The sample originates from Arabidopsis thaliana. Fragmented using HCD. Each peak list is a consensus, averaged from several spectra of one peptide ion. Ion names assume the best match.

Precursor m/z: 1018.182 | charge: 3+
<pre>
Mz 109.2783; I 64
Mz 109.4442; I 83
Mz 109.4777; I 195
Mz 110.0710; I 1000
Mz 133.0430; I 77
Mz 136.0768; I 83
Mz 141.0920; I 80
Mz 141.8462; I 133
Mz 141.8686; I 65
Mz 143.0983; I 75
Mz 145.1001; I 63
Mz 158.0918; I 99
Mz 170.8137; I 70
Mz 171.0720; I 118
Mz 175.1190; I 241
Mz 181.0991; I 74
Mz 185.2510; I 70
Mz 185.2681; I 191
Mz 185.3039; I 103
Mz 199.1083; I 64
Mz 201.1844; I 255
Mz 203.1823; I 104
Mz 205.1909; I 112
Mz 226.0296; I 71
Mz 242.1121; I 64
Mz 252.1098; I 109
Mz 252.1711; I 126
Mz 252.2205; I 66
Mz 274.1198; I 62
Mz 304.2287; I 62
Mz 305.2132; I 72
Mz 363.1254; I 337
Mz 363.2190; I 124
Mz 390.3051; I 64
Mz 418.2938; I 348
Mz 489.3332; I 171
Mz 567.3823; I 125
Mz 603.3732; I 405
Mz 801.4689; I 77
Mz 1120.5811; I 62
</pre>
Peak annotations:
y1: 175.1190
b1: 418.2938
b2: 489.3332
b3: 603.3732
b5: 801.4689
b8: 1120.5811
y1-NH3: 158.0918
a1: 390.3051
internal PT-H2O: 181.0991
internal PT: 199.1083
internal NH: 252.1098
internal C[Carbamidomethyl]L: 274.1198
H immonium: 110.0710
C(cam) immonium: 133.0430
whole tag: 305.2132
Best hit: [iTRAQ8plex]-LANPTFGDLNHLISATMSGVTC[Carbamidomethyl]C[Carbamidomethyl]LR
Assignment confidence: very likely
PTMs: an iTRAQ 8-plex tag on the N-terminus, carbamidomethylation on C22 and carbamidomethylation on C23; Calculated mass: 3051.5247 Da; Share of listed intensity explained: 51%